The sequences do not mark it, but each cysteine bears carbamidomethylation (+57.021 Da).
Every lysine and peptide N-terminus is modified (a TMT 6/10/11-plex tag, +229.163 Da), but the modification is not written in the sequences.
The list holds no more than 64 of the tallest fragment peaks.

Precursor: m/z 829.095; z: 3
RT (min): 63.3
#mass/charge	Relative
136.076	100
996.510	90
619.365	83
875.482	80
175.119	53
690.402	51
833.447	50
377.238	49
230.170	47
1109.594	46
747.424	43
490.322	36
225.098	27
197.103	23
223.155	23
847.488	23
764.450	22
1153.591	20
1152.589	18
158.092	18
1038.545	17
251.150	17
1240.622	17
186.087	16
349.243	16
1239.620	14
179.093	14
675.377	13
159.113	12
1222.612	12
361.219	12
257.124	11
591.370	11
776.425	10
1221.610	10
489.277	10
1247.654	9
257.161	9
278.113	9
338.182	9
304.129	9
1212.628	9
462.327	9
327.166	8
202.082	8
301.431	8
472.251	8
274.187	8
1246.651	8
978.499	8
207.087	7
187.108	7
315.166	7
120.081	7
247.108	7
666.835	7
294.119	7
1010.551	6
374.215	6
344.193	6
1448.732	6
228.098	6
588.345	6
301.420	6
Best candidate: FIEAGQYNSHLYGTSVQSVR - 99%
Formula: C108[13C]4H170N29[15N]O34
Theoretical neutral mass: 2484.2600 Da
Share of listed intensity explained: 91%
Backbone bonds with an ion: 19 of 19
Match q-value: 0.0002
From protein: Disks large homolog 4 (Dlg4, Q62108)
Stretches of unproven order: none
Peak assignments: 120.08 [imm(F)], 136.08 [imm(Y)], 158.09 [y1-NH3], 159.11 [int(SV-CO)], 175.12 [y1], 186.09 [int(GQ)], 187.11 [int(SV)], 197.10 [int(SH-CO)], 202.08 [int(NS)], 207.09 [int(SH-H2O)], 223.16 [int(HL-CO)], 225.10 [int(SH)], 230.17 [whole tag], 251.15 [int(HL)], 257.12 [int(AGQ)], 257.16 [y2-NH3], 274.19 [y2], 278.11 [int(YN)], 315.17 [int(SVQ)], 338.18 [int(SHL)], 344.19 [y3-NH3], 349.24 [a1], 361.22 [y3], 377.24 [b1], 462.33 [a2], 472.25 [y4-NH3], 489.28 [y4], 490.32 [b2], 588.35 [y5], 591.37 [a3], 619.37 [b3], 675.38 [y6], 690.40 [b4], 747.42 [b5], 776.43 [y7], 833.45 [y8], 847.49 [a6], 875.48 [b6], 978.50 [y9-H2O], 996.51 [y9], 1010.55 [a7], 1038.55 [b7], 1109.59 [y10], 1152.59 [b8], 1153.59 [b8 iso1], 1221.61 [b9-H2O], 1222.61 [b9-H2O iso1], 1239.62 [b9], 1240.62 [b9 iso1], 1246.65 [y11], 1247.65 [y11 iso1]

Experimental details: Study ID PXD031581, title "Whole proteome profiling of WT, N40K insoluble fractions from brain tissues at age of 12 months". The sample under study is from Mus musculus. Sample conditions: run type: fraction series; material: hippocampus; time: 12 months of age; extract: RIPA-insoluble fraction (8 M urea, 2% SDS); tmt mix: wild type and N40K transgenic; fraction: 28. Protease: trypsin. The instrument was Q Exactive HF, and the fragmentation method was HCD.